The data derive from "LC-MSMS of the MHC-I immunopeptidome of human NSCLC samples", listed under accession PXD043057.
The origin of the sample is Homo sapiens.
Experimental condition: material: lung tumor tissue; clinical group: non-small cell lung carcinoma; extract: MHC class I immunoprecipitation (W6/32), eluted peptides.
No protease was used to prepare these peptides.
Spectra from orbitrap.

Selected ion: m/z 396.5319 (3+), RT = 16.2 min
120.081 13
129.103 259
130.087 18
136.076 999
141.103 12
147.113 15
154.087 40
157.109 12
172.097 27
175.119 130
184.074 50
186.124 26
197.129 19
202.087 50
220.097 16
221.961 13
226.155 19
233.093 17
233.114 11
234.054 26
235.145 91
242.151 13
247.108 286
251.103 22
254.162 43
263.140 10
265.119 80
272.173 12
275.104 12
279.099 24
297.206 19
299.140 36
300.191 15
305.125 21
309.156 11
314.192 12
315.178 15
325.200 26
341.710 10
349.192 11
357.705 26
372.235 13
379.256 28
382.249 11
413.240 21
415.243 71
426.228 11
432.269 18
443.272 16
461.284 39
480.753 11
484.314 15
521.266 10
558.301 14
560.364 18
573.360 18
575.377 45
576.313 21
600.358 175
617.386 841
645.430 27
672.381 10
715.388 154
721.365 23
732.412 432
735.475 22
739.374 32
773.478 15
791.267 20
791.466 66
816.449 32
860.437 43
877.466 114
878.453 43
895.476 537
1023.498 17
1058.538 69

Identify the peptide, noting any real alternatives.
{"EYYDGKTRR": 0.99}

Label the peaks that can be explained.
136.076: Y immonium; 157.109: y1-H2O; 175.119: y1; 186.124: int. GK; 251.103: int. YD-CO; 265.119: a2; 272.173: y4-NH3^2; 275.104: b2-H2O; 279.099: int. YD; 300.191: y5-H2O^2; 314.192: y2-NH3; 357.705: y6-H2O^2; 415.243: y3-NH3; 432.269: y3; 443.272: int. GKTR; 521.266: y8-NH3^2; 560.364: y4; 600.358: y5-NH3; 617.386: y5; 715.388: y6-NH3; 732.412: y6; 877.466: y7-H2O; 878.453: y7-NH3; 895.476: y7; 1058.538: y8